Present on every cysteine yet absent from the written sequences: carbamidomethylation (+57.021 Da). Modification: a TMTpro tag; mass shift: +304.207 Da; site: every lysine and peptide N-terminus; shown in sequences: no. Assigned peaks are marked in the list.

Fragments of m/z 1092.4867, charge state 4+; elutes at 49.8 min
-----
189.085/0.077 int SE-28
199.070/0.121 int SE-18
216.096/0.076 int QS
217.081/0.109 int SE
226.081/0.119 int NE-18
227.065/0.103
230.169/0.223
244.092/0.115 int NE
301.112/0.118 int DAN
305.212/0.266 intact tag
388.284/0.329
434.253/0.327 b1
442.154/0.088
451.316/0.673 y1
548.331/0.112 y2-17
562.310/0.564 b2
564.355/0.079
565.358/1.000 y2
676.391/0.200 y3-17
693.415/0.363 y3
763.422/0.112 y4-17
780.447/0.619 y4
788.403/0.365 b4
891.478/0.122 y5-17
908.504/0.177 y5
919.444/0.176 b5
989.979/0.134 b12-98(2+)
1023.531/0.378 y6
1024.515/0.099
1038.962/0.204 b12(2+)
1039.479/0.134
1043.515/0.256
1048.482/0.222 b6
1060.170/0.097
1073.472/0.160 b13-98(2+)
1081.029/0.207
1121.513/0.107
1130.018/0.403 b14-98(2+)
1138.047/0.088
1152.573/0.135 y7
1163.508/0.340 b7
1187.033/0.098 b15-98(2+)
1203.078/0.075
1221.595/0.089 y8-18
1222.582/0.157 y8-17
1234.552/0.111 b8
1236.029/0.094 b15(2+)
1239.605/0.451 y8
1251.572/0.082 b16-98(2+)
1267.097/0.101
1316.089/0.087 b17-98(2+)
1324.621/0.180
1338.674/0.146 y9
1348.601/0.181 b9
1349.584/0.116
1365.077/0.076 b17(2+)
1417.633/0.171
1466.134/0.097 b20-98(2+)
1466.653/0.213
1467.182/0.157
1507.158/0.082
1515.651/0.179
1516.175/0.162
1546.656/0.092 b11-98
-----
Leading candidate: EQPEMEDANS[+79.9663]EKS[+79.9663]INEENGEVSEDQSQNK
Match confidence: 99%
Mass error: -2.6 ppm; Cleavages seen: 20 of 28; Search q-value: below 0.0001; Taxon: Homo sapiens; Neutral mass: 4365.918 Da

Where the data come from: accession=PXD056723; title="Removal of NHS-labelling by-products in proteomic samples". The study covers Homo sapiens and Bos taurus. Recorded for this sample: strain: Expi293; material: cell line tryptic peptides; treatment: pooled quench conditions; extract: phosphopeptide enriched (Zr IMAC); pooled channels: Tris, hydroxylamine, methylamine quench. The protease used was trypsin. Note that the data were acquired on Orbitrap Ascend with HCD fragmentation.